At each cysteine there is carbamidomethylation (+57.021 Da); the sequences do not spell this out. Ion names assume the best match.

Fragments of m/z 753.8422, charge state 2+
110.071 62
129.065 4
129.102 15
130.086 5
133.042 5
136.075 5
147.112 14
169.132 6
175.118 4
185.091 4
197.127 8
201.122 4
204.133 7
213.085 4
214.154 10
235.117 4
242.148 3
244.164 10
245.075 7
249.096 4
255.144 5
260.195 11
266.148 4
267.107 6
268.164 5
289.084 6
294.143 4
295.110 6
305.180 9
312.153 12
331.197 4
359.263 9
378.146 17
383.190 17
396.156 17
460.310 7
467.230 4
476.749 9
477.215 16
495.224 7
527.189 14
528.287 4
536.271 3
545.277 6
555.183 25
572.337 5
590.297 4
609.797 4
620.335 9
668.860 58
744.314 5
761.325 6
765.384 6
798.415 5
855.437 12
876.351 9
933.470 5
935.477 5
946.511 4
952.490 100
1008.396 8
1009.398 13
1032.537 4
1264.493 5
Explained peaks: imm. H (110.071) | y1 (175.118) | y2-NH3 (255.144) | b2 (289.084) | y12 2+ (476.749) | a4 (527.189) | y6 (528.287) | y13 2+ (545.277) | b4 (555.183) | y14 2+ (609.797) | y10 (798.415) | y11 (855.437) | y12 (952.490)
Putative peptide: [Acetyl]-MDEHPGGGGVGAGAPR (0.90)
Formula: C61H95N21O22S | Monoisotopic mass: 1505.6681 Da | Mass error: +1.1 ppm | Protein: Striatin-3 (STRN3, A0A671UCZ8) | Location: 1-16 | Protein's organism: Sparus aurata | Neutral mass: 1505.670 Da | Stretches of unproven order: M1-D2, G7-V10, G11-P15
Further peaks fit a co-eluting peptide: QIDCLDGEDESPK/2 at m/z 753.32, with y1 (147.112) | b2 (242.148) | y2 (244.164) | y3 (331.197) | y7 (761.325) | y8 (876.351) | y11 (1264.493)

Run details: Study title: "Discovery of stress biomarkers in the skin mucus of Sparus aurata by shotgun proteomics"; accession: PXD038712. The origin of the sample is Sparus aurata. Sample conditions: material: skin mucus; treatment: hypoxia. The peptides come from proteins digested with trypsin. Measured on Q Exactive.